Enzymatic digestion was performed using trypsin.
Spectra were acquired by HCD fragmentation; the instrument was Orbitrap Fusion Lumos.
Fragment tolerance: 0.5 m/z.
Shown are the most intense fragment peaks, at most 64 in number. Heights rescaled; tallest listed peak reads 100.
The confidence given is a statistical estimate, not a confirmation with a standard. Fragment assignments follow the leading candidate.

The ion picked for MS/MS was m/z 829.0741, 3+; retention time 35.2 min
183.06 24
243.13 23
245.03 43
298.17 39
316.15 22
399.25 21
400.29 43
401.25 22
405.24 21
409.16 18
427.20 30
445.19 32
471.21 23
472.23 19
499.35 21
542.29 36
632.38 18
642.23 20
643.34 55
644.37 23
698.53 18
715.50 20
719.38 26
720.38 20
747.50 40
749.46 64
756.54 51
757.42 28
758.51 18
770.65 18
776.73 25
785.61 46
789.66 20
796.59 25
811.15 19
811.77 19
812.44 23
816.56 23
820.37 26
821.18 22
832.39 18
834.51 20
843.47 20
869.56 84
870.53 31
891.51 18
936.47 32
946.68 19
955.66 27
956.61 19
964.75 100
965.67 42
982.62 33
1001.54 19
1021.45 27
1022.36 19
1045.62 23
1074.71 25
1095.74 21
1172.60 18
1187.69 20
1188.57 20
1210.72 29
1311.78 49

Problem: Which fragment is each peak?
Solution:
405.24 y3 +ETR
542.29 y4 +H
643.34 y5 +T
756.54 y6 +L
869.56 y7 +I
982.62 y8 +I
1095.74 y9 +L
1210.72 y10 +D
1311.78 y11 +T
936.47 y17^2
964.75 y18^2 +G
1021.45 y19^2 +I
316.15 b3 +EAD
445.19 b4 +E
955.66 y18-18^2
183.06 b2-18
298.17 b3-18
427.20 b4-18
757.42 y6 M+1
870.53 y7 M+1

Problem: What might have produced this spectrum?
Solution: EADEIGGEGSTQTDLIILTHETR [firm]